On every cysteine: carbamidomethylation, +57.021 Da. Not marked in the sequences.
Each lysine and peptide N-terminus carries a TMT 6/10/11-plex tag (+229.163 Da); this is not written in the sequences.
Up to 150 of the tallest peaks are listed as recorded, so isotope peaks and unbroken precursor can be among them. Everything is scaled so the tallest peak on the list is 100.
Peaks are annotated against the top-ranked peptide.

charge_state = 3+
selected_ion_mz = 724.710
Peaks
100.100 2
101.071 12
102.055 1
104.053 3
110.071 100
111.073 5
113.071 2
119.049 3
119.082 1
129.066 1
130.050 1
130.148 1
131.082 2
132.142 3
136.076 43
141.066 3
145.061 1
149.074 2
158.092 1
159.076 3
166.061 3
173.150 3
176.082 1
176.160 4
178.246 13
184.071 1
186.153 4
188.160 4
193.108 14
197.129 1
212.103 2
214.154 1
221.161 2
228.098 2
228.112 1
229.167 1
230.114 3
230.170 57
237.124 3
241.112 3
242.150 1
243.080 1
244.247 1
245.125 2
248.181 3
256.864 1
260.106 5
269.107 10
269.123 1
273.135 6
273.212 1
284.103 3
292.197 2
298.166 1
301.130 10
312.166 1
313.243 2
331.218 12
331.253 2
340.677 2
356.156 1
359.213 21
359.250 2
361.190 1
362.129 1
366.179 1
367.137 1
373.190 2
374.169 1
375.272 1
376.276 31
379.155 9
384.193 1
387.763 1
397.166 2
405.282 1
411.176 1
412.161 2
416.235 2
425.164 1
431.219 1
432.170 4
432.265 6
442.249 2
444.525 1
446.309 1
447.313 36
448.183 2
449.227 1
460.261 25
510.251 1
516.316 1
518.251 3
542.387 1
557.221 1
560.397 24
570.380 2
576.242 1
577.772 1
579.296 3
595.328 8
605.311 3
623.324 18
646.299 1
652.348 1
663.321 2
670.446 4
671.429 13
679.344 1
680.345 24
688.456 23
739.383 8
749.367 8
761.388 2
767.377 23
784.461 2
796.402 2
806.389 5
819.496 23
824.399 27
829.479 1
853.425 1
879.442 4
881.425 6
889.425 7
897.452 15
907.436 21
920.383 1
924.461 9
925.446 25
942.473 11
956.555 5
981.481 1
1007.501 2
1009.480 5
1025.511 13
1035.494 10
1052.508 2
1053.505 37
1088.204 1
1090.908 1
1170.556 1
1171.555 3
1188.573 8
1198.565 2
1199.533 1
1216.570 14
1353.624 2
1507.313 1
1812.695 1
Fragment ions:
- y1+ +K, 376.28
- y2+ +A, 447.31
- y3+ +L, 560.40
- y4+ +Q, 688.46
- y5+ +M, 819.50
- y6+ +H, 956.56
- b1+ +E, 359.21
- b2+ +T, 460.26
- b3+ +Y, 623.32
- b4+ +G, 680.35
- b5+ +S, 767.38
- b6+ +G, 824.40
- b7+ +T, 925.45
- b8+ +Q, 1053.51
- b9+ +Y, 1216.57
- b10+ +H, 1353.62
- y1-NH3+, 359.25
- y3-H2O+, 542.39
- y4-H2O+, 670.45
- y4-NH3+, 671.43
- b2-H2O+, 442.25
- b3-H2O+, 605.31
- b5-H2O+, 749.37
- b6-H2O+, 806.39
- b7-H2O+, 907.44
- b8-H2O+, 1035.49
- b9-H2O+, 1198.57
- b9-NH3+, 1199.53
- a1+, 331.22
- a2+, 432.27
- a3+, 595.33
- a4+, 652.35
- a5+, 739.38
- a6+, 796.40
- a7+, 897.45
- a8+, 1025.51
- a9+, 1188.57
- internal-GT-CO, 131.08
- internal-GT-H2O, 141.07
- internal-GS, 145.06
- internal-GT, 159.08
- internal-TQ-H2O, 212.10
- internal-QL-CO, 214.15
- internal-TQ, 230.11
- internal-HM-CO, 241.11
- internal-QL, 242.15
- internal-MQ, 260.11
- internal-HM, 269.11
- internal-YH-CO, 273.14
- internal-YH, 301.13
- internal-MQL, 373.19
- internal-SGTQ, 374.17
- internal-HMQ, 397.17
- internal-YHM, 432.17
- internal-HMQL, 510.25
- Imm-Q, 101.07
- Imm-E, 102.06
- Imm-M, 104.05
- Imm-H, 110.07
- Imm-Y, 136.08
- tag ion, 230.17
- reporter ion, 130.15
- Imm-H isotope, 111.07
Rank 1: ETYGSGTQYHMQLAK (prob. 0.99)
Mods: only the fixed ones
Monoisotopic mass: 2171.1087 Da
Share of listed intensity explained: 79%
Cleavages seen: 14 of 14
Taxon: Homo sapiens
Observed mass: 2171.108 Da
Order taken from the database: none

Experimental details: The sample analysed here came from Homo sapiens. Conditions of this sample: material: secretome (cell culture supernatant). Protease: trypsin. Instrument | Q Exactive.